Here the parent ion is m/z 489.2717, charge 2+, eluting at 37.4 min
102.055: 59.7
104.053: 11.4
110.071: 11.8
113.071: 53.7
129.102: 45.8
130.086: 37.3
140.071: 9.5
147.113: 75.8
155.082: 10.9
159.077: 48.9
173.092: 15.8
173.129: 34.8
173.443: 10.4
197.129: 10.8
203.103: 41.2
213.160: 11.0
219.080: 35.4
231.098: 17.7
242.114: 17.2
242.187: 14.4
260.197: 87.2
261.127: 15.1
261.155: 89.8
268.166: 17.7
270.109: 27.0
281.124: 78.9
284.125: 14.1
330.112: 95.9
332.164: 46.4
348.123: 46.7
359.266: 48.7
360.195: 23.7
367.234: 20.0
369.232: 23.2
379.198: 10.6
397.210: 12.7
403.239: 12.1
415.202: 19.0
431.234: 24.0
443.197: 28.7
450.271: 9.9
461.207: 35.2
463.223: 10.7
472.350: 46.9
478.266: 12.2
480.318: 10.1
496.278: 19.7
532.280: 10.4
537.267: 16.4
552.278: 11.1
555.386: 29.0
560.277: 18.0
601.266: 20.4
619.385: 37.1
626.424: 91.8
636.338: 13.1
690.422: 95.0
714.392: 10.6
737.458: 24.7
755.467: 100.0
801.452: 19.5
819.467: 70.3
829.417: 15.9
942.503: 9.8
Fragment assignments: y1 +K 147.113, y2 +L 260.197, y3 +V 359.266, y4 +L 472.350, y5 +M[+15.9949] 619.385, y6 +A 690.422, y7 +E 819.467, b2 +GT 159.077, y1-H2O 129.102, y1-NH3 130.086, y2-H2O 242.187, y5-CH4SO 555.386, y6-CH4SO 626.424, y7-CH4SO 755.467, y7-H2O 801.452, b3-H2O 270.109, b6-H2O 601.266, int EAM[+15.9949]-H2O 330.112, int AM[+15.9949]L 332.164, int EAM[+15.9949] 348.123, int M[+15.9949]LV 360.195, int AM[+15.9949]LV 431.234, int EAM[+15.9949]L 461.207, immonium E 102.055, immonium M 104.053
Putative peptide: GTEAM[+15.9949]LVLK
Certainty: confident
Chemical formula: C42H76N10O14S
Calculated mass: 976.5263 Da
Explained intensity: 60%
Bond coverage: 7 of 8
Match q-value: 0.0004
From protein: GPI-anchor transamidase component PIGU (PIGU, Q9H490)
Position in protein: 427-435
Protein's organism: Homo sapiens
Neutral mass: 976.529 Da

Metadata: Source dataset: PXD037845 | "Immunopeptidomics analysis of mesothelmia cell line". The analysed material came from Homo sapiens. No protease digestion was performed before the peptides were measured. Tandem mass spectra were obtained on Orbitrap Fusion.